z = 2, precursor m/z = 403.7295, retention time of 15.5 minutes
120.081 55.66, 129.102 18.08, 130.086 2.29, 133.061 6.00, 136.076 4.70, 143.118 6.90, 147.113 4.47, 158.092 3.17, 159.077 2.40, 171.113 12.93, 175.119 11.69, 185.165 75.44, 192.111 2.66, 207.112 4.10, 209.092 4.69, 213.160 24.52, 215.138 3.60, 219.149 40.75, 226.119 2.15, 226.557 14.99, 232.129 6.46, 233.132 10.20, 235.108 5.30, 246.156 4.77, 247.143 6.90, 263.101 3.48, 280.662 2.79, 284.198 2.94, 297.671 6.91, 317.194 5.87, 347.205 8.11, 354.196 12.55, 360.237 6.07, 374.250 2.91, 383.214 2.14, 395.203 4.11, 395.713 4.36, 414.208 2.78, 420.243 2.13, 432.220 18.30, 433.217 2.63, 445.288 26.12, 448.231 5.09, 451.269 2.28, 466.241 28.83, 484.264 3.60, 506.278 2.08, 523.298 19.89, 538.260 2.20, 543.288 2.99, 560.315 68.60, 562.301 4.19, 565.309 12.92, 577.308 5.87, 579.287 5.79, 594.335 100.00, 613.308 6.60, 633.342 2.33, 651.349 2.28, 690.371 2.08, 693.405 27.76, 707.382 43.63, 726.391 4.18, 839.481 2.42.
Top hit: VFDAARK [0.99]
Formula: C36H59N11O10 | Calculated monoisotopic mass: 805.4446 Da | Intensity explained: 36% | Cleavages seen: 5 of 6 | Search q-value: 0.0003
Peak annotations: 560.315 y5; 120.081 F immonium; 707.382 y6; 219.149 a2; 445.288 y4; 129.102 y1-H2O; 354.196 y6++; 247.143 b2; 147.113 y1; 543.288 y5-NH3; 374.250 y3; 280.662 y5++; 414.208 DAAR internal; 130.086 y1-NH3
Probable second peptide in the scan: NKEIIETHAR, charge 3, m/z 404.22; its peaks: 175.119 y1; 246.156 y2; 383.214 y3; 484.264 y4; 613.308 y5; 726.391 y6

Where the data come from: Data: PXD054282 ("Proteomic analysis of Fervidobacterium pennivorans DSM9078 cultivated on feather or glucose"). The biological material was derived from Fervidobacterium pennivorans DSM 9078. The peptides come from proteins digested with trypsin. The measurements were made on Orbitrap Exploris 480.